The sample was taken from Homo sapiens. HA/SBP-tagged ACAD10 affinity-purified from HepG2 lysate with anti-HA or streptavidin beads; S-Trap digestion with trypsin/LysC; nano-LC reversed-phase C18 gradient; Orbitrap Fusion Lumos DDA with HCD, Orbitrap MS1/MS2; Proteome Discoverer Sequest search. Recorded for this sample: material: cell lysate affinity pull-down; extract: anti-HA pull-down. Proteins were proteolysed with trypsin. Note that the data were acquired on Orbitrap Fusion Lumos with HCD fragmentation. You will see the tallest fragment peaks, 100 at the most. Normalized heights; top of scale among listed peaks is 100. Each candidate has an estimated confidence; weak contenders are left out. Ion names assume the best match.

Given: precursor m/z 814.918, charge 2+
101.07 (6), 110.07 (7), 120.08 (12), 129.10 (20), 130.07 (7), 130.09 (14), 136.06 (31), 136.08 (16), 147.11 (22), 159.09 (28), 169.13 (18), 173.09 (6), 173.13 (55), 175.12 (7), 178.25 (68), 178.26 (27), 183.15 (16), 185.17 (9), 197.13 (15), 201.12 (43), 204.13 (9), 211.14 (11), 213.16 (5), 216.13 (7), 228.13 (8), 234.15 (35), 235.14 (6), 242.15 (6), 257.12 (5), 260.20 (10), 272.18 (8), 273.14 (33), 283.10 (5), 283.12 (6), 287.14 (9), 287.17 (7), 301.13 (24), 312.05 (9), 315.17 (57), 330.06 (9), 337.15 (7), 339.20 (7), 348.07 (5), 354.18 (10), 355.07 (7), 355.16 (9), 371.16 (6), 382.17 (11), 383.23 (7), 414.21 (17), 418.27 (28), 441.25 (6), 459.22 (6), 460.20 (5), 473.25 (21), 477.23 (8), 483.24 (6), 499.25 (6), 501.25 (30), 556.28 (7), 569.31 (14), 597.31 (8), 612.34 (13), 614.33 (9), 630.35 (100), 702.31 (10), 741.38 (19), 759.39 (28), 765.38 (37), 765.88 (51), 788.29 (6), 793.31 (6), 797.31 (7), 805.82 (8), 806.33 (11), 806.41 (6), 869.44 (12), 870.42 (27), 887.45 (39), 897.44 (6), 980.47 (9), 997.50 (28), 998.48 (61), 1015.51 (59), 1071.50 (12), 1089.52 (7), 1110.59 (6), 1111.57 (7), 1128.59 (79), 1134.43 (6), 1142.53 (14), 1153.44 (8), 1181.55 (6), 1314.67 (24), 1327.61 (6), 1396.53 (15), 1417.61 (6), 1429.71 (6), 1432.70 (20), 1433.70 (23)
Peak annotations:
147.11: y1 +K
260.20: y2 +I
418.27: y4 +GT
630.35: y6 +PD
759.39: y7 +E
887.45: y8 +Q
1015.51: y9 +Q
1128.59: y10 +L
1314.67: y11 +W
201.12: b2 +SL
315.17: b3 +N
501.25: b4 +W
614.33: b5 +L
129.10: y1-H2O
130.09: y1-NH3
612.34: y6-H2O
741.38: y7-H2O
869.44: y8-H2O
870.42: y8-NH3
997.50: y9-H2O
998.48: y9-NH3
499.25: y9-H2O++
1110.59: y10-H2O
1111.57: y10-NH3
556.28: y10-NH3++
483.24: b4-H2O
597.31: b5-NH3
173.13: a2
287.17: a3
473.25: a4
806.41: precursor-NH3++
228.13: internal-LN
242.15: internal-LQ
257.12: internal-QQ
273.14: internal-NW-CO
301.13: internal-NW
337.15: internal-QEP-H2O
355.16: internal-QEP
371.16: internal-PDGT
414.21: internal-LNW
101.07: immonium Q
159.09: immonium W
Match: SLNWLQQEPDGTIK (confidence 0.99)
Molecular formula: C72H113N19O24 | Calculated mass: 1627.8206 Da | Bonds covered: 10 of 13 | Neutral mass: 1627.821 Da | Cleavage: one end was not made by the enzyme